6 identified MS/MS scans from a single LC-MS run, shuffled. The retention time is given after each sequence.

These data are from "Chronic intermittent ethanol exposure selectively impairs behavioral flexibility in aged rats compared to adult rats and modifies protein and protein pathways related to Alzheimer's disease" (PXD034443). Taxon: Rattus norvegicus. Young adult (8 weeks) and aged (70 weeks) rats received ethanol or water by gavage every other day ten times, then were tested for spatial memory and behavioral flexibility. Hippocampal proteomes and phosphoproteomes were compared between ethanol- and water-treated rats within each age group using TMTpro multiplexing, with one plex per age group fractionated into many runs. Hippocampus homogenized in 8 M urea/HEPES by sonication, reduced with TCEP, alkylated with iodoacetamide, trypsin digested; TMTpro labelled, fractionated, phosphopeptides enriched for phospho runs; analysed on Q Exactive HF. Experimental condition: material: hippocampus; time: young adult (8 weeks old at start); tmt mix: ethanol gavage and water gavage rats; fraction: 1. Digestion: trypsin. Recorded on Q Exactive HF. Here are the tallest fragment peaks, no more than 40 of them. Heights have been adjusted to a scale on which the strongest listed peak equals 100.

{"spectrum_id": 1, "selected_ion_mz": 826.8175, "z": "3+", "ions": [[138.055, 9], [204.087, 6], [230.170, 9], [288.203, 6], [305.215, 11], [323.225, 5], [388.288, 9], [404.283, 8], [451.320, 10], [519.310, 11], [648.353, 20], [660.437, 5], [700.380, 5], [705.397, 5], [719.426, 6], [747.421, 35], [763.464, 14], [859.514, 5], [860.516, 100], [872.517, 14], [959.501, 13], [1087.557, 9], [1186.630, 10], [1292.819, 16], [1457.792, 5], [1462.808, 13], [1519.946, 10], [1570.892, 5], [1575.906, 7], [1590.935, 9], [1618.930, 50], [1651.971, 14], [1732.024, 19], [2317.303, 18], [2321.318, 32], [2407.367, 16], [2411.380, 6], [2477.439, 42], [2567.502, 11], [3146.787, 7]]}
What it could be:
1) (+304.21)-VDEVPDGAVK(+304.21)PPTNK(+304.21) (confidence 99%)
Fragment assignments: y1 at 451.320, y4 at 763.464, y5 at 860.516, y6 at 1292.819, y9 at 1519.946, y11 at 1732.024, b1 at 404.283, b2 at 519.310, b3 at 648.353, b4 at 747.421, b6 at 959.501, b8 at 1087.557, b9 at 1186.630, b10 at 1618.930, a4 at 719.426, a10 at 1590.935, int. GAVK(+304.21) at 660.437, int. PDGAVK(+304.21) at 872.517, tag ion at 305.215
RT (min): 63.4

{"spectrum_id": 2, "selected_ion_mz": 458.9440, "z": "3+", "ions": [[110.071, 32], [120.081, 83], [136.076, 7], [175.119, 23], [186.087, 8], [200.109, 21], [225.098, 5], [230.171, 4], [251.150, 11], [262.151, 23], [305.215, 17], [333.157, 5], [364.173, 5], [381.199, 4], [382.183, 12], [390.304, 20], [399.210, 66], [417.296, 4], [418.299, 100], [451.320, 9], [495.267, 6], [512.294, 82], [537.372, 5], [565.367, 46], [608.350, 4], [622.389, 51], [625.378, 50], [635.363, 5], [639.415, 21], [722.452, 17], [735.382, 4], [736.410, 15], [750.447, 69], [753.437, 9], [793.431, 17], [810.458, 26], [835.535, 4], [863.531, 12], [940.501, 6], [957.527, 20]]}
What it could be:
1) (+304.21)-LFGQLLHSR (confidence 99%)
Fragment assignments: y1 at 175.119, y2 at 262.151, y3 at 399.210, y3++ at 200.109, y4 at 512.294, y5 at 625.378, y6 at 753.437, y7 at 810.458, y8 at 957.527, b1 at 418.299, b2 at 565.367, b3 at 622.389, b4 at 750.447, b5 at 863.531, y3-H2O at 381.199, y3-NH3 at 382.183, y4-NH3 at 495.267, y5-NH3 at 608.350, y6-NH3 at 736.410, y7-NH3 at 793.431, y8-NH3 at 940.501, a1 at 390.304, a2 at 537.372, a4 at 722.452, a5 at 835.535, int. GQ at 186.087, int. HS at 225.098, int. LH at 251.150, int. FGQ at 333.157, imm. H at 110.071, imm. F at 120.081, tag ion at 305.215
RT (min): 75.8

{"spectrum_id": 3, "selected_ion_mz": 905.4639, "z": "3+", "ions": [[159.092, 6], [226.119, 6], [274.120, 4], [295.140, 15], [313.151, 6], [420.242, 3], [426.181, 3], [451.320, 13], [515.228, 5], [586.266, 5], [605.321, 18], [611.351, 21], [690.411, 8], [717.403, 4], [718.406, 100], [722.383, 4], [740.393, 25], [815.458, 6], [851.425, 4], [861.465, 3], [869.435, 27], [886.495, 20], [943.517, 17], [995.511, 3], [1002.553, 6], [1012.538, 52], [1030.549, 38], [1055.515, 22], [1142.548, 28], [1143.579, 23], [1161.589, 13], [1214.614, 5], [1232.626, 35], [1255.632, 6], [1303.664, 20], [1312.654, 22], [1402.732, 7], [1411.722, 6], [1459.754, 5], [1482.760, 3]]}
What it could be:
1) (+304.21)-DANLPAGSMAAVGLSWEEC(+57.02)K(+304.21) (confidence 99%)
Fragment assignments: y1 at 451.320, y2 at 611.351, y3 at 740.393, y4 at 869.435, y5 at 1055.515, y6 at 1142.548, y7 at 1255.632, y8 at 1312.654, y9 at 1411.722, y10 at 1482.760, b1 at 420.242, b3 at 605.321, b4 at 718.406, b5 at 815.458, b6 at 886.495, b7 at 943.517, b8 at 1030.549, b9 at 1161.589, b10 at 1232.626, b11 at 1303.664, b12 at 1402.732, b13 at 1459.754, y3-H2O at 722.383, y4-H2O at 851.425, b8-H2O at 1012.538, b9-H2O at 1143.579, b10-H2O at 1214.614, a4 at 690.411, a8 at 1002.553, int. PAG at 226.119, int. SW at 274.120, int. PAGS at 313.151, int. PAGSMA at 515.228, imm. W at 159.092
RT (min): 96.2

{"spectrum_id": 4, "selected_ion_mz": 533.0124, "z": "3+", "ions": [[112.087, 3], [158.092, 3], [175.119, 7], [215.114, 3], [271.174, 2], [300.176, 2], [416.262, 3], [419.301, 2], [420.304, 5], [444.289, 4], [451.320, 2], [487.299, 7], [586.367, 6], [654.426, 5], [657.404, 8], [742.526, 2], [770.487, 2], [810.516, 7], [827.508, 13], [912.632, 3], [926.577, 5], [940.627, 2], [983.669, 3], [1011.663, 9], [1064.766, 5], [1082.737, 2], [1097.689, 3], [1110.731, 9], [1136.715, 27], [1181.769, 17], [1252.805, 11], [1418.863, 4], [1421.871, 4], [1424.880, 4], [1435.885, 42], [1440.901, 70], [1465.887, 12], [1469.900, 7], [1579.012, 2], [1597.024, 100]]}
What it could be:
1) (+304.21)-RPLVGLAVAALGR (confidence 99%)
Fragment assignments: y1 at 175.119, y4 at 416.262, y5 at 487.299, y6 at 586.367, y7 at 657.404, y8 at 770.487, y9 at 827.508, y10 at 926.577, y12 at 1136.715, b6 at 940.627, b7 at 1011.663, b8 at 1110.731, b9 at 1181.769, b10 at 1252.805, y1-NH3 at 158.092, y2-NH3 at 215.114, b2-NH3++ at 271.174, b3-NH3 at 654.426, b5-NH3 at 810.516, a6 at 912.632, a7 at 983.669, a8 at 1082.737, precursor at 1597.024, imm. R-NH3 at 112.087
RT (min): 81.5

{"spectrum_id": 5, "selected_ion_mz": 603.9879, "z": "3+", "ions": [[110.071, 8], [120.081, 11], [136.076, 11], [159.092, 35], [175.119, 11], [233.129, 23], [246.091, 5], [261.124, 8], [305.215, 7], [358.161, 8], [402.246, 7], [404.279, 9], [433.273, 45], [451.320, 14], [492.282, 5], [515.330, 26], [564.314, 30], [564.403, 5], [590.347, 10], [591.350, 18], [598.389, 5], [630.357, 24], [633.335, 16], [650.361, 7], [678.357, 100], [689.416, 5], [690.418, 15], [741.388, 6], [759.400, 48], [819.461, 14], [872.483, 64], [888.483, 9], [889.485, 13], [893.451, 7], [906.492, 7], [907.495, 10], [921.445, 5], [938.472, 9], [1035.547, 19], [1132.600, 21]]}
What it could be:
1) (+304.21)-QMNPYIEDILNR (confidence 99%)
Fragment assignments: y1 at 175.119, y3 at 402.246, y4 at 515.330, y5 at 630.357, y6 at 759.400, y7 at 872.483, y8 at 1035.547, y9 at 1132.600, b1 at 433.273, b2 at 564.314, b3 at 678.357, b5 at 938.472, y6-H2O at 741.388, b5-NH3 at 921.445, a3 at 650.361, int. PY-CO at 233.129, int. MN at 246.091, int. PY at 261.124, int. IED at 358.161, imm. Y at 136.076, tag ion at 305.215
RT (min): 92.9

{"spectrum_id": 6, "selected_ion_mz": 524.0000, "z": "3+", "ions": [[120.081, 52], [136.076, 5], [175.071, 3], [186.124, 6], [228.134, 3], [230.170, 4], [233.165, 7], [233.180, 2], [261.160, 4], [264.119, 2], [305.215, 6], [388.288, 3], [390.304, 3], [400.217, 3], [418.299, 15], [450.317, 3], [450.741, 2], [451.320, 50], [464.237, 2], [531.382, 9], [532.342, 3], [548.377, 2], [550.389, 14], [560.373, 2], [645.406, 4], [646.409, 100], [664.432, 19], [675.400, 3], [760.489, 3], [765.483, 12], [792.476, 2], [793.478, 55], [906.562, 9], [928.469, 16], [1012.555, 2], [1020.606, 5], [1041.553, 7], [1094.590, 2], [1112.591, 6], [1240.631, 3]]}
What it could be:
1) (+304.21)-LLDFLNVK(+304.21) (confidence 99%)
Fragment assignments: y1 at 451.320, y2 at 550.389, y3 at 664.432, b1 at 418.299, b2 at 531.382, b3 at 646.409, b4 at 793.478, b5 at 906.562, b6 at 1020.606, y4-NH3 at 760.489, a1 at 390.304, a4 at 765.483, int. LN at 228.134, int. FL-CO at 233.165, int. FL at 261.160, imm. F at 120.081, tag ion at 305.215
RT (min): 104.9